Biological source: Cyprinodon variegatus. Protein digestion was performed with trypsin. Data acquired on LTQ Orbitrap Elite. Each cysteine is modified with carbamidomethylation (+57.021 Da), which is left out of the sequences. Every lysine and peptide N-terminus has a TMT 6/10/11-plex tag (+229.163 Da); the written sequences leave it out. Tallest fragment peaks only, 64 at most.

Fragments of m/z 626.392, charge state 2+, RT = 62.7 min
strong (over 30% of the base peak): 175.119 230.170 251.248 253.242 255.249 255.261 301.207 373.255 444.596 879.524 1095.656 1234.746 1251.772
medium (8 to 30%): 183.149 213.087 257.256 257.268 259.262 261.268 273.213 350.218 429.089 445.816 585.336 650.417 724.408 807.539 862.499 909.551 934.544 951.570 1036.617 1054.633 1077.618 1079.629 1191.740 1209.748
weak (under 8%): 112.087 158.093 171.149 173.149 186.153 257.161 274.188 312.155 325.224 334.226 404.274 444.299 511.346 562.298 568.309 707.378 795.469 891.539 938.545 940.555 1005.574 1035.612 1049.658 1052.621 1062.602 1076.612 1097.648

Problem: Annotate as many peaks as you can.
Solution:
175.119  y1 +R
274.188  y2 +V
373.255  y3 +V
585.336  y5 +PD
951.570  y8 +PIR
301.207  b1 +A
511.346  b3 +PI
334.226  b4^2 +R
879.524  b6 +PD
158.093  y1-NH3
257.161  y2-NH3
568.309  y5-NH3
724.408  y6-NH3
934.544  y8-NH3
650.417  b4-NH3
325.224  b4-H2O^2
862.499  b6-NH3
273.213  a1
1251.772  precursor
312.155  int. PDV
112.087  immonium R-NH3
230.170  intact tag

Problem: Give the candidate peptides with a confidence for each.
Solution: APIRPDVVR (high, 99%)